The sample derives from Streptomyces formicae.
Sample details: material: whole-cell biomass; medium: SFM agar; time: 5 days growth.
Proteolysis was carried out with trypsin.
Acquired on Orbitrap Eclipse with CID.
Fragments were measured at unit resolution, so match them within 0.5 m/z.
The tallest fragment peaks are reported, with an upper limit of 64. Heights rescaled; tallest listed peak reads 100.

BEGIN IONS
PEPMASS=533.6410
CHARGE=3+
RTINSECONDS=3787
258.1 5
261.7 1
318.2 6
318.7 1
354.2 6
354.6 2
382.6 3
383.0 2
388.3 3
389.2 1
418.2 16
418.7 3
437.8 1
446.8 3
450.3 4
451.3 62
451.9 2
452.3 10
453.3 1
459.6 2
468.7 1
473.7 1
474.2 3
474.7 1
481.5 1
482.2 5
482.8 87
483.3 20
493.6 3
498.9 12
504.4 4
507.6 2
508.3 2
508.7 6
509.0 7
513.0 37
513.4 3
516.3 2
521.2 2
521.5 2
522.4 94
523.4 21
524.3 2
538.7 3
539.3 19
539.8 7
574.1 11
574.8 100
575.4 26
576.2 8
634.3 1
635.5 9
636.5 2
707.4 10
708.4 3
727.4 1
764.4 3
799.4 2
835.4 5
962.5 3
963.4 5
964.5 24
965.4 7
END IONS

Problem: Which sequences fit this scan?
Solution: [TMTpro]-AEAMQEIAK[TMTpro] (very high)

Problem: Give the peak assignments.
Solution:
b4(2+): 354.2
y4(2+): 383.0
b5(2+): 418.2
y5(2+): 446.8
y1: 451.3
b6(2+): 482.8
y2-18: 504.4
y2: 522.4
y2 M+1: 523.4
b8(2+): 574.8
y3: 635.5
y3 M+1: 636.5
b4: 707.4
b4 M+1: 708.4
y4: 764.4
b5: 835.4
b6: 964.5
b6 M+1: 965.4

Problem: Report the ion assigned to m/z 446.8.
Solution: That's y5(2+) at m/z 446.8, in other words the last 5 residues (QEIAK), charge 2+.